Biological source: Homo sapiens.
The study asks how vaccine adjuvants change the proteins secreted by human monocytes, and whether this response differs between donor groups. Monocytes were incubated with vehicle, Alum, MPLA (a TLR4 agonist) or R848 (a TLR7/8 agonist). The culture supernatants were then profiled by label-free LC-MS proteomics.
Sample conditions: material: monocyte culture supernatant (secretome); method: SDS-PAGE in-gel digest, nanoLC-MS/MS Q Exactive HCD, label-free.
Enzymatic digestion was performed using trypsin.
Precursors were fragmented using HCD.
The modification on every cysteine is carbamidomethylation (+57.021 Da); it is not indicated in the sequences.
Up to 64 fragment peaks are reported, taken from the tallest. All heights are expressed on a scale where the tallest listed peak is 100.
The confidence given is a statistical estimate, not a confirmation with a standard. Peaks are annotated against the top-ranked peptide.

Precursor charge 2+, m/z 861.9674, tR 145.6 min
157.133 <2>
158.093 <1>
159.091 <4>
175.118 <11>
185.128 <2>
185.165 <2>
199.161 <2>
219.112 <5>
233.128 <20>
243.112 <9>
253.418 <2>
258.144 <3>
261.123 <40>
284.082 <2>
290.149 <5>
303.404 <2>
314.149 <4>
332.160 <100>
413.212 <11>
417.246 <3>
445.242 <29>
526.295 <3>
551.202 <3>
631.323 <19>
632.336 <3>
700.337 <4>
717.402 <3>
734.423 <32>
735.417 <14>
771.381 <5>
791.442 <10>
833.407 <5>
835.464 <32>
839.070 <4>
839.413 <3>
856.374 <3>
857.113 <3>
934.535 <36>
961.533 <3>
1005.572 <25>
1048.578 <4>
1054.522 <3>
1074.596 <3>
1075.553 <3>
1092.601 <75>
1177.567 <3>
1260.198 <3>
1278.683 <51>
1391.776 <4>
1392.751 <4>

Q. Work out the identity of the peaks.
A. b3 (332.160); y10 (1092.601); y11 (1278.683); b2 (261.123); y8 (934.535); y6 (734.423); y7 (835.464); b4 (445.242); y9 (1005.572); a2 (233.128); b5 (631.323); y1 (175.118); b2-H2O (243.112); b7-H2O (771.381); internal-FA (219.112); b3-H2O (314.149); y12 (1391.776); Imm-W (159.091); b6-H2O (700.337); y10-H2O (1074.596); a4 (417.246); internal-SAV (258.144); internal-AL (185.128); internal-AL-CO (157.133); y1-NH3 (158.093)

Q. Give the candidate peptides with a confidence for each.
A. [Acetyl]-AFALWSAVTPLTFTR
Confidence in the match: 99%